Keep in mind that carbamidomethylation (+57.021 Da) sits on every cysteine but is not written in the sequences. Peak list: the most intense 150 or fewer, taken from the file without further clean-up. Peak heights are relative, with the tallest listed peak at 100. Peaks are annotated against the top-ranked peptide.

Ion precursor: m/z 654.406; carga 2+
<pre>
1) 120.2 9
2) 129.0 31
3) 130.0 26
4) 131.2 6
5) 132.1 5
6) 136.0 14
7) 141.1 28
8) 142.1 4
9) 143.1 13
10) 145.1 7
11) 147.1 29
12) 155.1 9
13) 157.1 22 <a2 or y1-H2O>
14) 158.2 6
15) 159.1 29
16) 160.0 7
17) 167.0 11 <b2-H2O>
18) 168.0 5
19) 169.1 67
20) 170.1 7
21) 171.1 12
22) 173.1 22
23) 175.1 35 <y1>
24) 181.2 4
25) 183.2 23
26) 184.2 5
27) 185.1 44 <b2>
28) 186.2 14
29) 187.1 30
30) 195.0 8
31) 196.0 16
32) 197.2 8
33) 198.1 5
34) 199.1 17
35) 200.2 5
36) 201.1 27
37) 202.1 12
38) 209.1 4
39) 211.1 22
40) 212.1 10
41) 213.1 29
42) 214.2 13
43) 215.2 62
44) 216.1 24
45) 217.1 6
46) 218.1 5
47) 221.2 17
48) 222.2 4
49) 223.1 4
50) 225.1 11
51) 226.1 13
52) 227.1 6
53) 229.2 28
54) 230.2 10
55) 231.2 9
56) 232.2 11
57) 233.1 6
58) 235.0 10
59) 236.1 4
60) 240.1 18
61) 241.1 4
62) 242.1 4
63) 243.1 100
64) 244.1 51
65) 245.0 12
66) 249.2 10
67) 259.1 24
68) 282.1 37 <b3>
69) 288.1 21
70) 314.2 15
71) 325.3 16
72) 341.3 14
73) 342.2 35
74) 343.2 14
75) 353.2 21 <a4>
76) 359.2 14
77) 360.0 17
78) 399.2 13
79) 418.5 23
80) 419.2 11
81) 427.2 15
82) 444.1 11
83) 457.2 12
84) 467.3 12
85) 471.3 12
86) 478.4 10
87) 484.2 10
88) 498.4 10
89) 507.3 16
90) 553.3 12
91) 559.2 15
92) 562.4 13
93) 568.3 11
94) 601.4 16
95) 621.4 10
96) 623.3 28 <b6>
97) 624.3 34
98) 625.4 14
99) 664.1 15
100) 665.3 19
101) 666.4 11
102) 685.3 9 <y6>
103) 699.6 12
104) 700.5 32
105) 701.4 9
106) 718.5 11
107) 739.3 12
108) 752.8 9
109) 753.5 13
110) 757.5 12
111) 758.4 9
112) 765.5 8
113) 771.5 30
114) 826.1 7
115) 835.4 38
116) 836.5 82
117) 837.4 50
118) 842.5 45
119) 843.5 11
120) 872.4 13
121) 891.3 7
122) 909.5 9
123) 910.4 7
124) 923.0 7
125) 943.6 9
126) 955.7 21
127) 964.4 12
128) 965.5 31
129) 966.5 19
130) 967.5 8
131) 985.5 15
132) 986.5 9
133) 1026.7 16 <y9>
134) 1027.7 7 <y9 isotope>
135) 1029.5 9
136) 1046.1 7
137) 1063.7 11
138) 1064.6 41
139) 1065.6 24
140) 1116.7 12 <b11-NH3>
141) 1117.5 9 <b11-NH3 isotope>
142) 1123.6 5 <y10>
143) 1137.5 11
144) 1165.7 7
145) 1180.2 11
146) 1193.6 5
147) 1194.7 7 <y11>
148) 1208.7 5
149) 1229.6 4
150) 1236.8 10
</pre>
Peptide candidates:
1. LAPVIEAPKITR, probability 45%
2. another sequence or form, probability 55%
Neutral mass: 1306.797 Da

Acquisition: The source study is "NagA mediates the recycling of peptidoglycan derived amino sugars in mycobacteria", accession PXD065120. Taxon: Mycolicibacterium smegmatis. Sample conditions: material: whole cells; medium: Middlebrook 7H9; time: mid-exponential phase (OD600 0.8); genotype: nagA deletion mutant. Digestion enzyme: trypsin. The data come from Orbitrap Fusion. Fragments were measured at unit resolution, so match them within 0.5 m/z.